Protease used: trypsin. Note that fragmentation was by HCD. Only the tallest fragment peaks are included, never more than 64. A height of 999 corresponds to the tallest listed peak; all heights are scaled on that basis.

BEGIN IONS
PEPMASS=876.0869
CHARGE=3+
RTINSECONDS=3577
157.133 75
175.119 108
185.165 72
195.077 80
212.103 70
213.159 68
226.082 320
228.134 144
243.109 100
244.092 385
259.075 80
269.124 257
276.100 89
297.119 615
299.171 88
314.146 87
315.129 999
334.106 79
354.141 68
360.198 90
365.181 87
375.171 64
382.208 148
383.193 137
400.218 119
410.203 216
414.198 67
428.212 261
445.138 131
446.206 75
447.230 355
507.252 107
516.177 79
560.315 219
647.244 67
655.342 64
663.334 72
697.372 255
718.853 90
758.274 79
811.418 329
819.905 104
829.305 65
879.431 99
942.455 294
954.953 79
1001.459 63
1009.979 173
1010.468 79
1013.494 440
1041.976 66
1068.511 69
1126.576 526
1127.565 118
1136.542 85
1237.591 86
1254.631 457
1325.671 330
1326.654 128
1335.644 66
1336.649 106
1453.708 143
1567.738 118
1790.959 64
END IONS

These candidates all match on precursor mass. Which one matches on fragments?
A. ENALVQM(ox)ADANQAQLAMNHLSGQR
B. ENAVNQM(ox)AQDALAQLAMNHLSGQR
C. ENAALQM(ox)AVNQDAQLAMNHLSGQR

Best fit: A

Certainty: confident
Explained peaks:
175.12: y1
360.20: y3
447.23: y4
560.32: y5
697.37: y6
811.42: y7
942.46: y8
1013.49: y9
507.25: y9^2
1126.58: y10
1254.63: y11
1325.67: y12
663.33: y12^2
1453.71: y13
819.91: y15^2
244.09: b2
315.13: b3
428.21: b4
655.34: b6
1237.59: y11-NH3
718.85: y13-NH3^2
1041.98: y19-NH3^2
226.08: b2-H2O
297.12: b3-H2O
410.20: b4-H2O
400.22: a4
185.17: int LV-CO
213.16: int LV
228.13: int VQ
243.11: int NQ
276.10: int QM(ox)
299.17: int NAL
314.15: int ANQ
334.11: int M(ox)AD
375.17: int VQM(ox)
446.21: int VQM(ox)A